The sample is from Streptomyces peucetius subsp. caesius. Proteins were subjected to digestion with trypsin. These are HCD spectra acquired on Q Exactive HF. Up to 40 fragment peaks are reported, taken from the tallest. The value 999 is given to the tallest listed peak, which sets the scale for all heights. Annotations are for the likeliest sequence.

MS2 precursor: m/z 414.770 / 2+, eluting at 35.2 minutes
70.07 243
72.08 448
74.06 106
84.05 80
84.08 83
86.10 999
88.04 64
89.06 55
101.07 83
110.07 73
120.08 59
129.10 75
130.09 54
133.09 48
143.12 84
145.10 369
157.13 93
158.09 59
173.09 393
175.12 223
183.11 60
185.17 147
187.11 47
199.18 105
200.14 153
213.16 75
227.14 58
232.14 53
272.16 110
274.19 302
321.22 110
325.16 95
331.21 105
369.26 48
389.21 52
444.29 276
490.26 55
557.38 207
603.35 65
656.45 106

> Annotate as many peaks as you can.
175.12,y(1) +R
232.14,y(2) +G
331.21,y(3) +V
444.29,y(4) +L
557.38,y(5) +I
656.45,y(6) +V
173.09,b(2) +TA
272.16,b(3) +V
158.09,y(1)-NH3
74.06,a(1)
145.10,a(2)
185.17,internal VI-CO
213.16,internal VI
72.08,immonium V
86.10,immonium L/I

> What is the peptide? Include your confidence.
TAVILVGR, 0.99

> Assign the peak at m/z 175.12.
The peak at m/z 175.12 is the ion y(1), which here means the last residue (R), charge 1+.

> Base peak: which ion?
m/z 86.10 is assigned as immonium L/I, that is, the immonium ion of leucine or isoleucine.